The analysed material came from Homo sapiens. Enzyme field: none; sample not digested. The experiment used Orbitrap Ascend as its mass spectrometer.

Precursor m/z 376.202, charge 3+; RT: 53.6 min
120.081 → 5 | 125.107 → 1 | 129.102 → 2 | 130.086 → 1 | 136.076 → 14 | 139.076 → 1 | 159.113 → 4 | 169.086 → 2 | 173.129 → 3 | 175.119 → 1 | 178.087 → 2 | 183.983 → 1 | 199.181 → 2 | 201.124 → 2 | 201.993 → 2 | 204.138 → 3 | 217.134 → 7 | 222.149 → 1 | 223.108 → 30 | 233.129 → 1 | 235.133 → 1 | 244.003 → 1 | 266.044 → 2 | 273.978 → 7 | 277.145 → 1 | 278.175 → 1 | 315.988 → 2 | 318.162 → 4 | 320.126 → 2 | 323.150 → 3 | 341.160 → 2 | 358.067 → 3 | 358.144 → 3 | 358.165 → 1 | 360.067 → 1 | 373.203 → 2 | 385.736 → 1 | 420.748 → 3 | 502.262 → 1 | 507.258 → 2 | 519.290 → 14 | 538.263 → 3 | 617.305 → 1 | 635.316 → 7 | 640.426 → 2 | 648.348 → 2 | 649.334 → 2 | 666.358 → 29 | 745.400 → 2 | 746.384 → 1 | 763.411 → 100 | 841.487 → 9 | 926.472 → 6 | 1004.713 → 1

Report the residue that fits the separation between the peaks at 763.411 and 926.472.
It works out to 163.061, which fits tyrosine (Y) (residue mass 163.063).

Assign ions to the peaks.
m/z 519.290: y4
m/z 666.358: y5 +F
m/z 763.411: y6 +P
m/z 926.472: y7 +Y
m/z 507.258: y8²⁺ +S
m/z 201.124: b2 +LS
m/z 129.102: y1-H2O
m/z 130.086: y1-NH3
m/z 502.262: y4-NH3
m/z 648.348: y5-H2O
m/z 649.334: y5-NH3
m/z 745.400: y6-H2O
m/z 746.384: y6-NH3
m/z 373.203: y6-H2O²⁺
m/z 173.129: a2
m/z 617.305: internal-PFSRE
m/z 120.081: Imm-F
m/z 136.076: Imm-Y

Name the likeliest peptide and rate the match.
LSYPFSREK - firm, 99%